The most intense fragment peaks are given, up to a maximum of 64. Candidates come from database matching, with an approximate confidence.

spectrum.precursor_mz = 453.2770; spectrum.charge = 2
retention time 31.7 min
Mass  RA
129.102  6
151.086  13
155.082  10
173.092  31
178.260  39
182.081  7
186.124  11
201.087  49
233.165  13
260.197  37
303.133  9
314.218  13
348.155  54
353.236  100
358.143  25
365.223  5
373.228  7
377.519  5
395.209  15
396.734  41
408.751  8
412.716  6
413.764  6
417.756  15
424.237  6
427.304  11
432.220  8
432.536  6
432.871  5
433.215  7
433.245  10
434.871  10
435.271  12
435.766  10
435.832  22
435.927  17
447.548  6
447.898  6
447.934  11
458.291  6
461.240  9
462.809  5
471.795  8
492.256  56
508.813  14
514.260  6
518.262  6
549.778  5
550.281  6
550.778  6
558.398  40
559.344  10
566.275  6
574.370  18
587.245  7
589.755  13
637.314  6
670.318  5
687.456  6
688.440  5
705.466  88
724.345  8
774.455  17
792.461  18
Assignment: AEFIGKKL
Match probability: 99%
Modified residues: none; Chemical formula: C43H72N10O11; Precursor mass error: +1.4 ppm; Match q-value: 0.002
Peaks accounted for:
| m/z | ion |
|---|---|
| 353.236 | y6^2 |
| 705.466 | y6 |
| 348.155 | b3 |
| 201.087 | b2 |
| 558.398 | y5 |
| 260.197 | y2 |
| 173.092 | a2 |
| 774.455 | b7 |
| 417.756 | y7^2 |
| 314.218 | internal GKK |
| 427.304 | y4-H2O |
| 186.124 | internal GK |
| 433.245 | a4 |
| 461.240 | b4 |
| 408.751 | y7-H2O^2 |
| 518.262 | b5 |
| 688.440 | y6-NH3 |

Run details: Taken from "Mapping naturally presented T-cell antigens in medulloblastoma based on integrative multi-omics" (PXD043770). In terms of species, the sample is from Homo sapiens. Sample conditions: material: brain tumor tissue; clinical group: medulloblastoma; extract: HLA class I immunoprecipitation (W6/32). There was no protease digestion in this experiment. Spectra were acquired by CID fragmentation; the instrument was Orbitrap Fusion Lumos.